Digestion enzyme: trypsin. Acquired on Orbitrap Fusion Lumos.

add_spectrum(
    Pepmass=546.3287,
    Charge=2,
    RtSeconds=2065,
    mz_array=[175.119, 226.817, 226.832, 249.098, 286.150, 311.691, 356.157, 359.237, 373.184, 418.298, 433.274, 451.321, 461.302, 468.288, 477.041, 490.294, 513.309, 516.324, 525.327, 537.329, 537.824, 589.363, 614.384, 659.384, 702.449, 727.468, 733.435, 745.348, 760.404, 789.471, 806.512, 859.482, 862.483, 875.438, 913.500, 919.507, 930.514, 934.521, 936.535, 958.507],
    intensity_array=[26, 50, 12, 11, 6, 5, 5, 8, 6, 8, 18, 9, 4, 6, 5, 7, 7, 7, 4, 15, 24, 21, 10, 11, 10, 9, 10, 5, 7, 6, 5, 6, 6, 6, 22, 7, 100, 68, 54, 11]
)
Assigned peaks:
- y(1), 175.119
- y(2)-NH3, 286.150
- y(3)-NH3, 373.184
- b(1), 433.274
- b(2), 490.294
- prec-H2O^2, 537.329
- b(3), 589.363
- y(6), 659.384
- b(4), 702.449
- b(5), 789.471
Suggested sequence: [+304.2071]-QGVISQR (98%)
PTMs: a TMTpro tag on the N-terminus; Chemical formula: C40[13C]7H83N13[15N]2O14; Calculated monoisotopic mass: 1090.6419 Da; Intensity explained: 20%; Backbone bonds with an ion: 6 of 6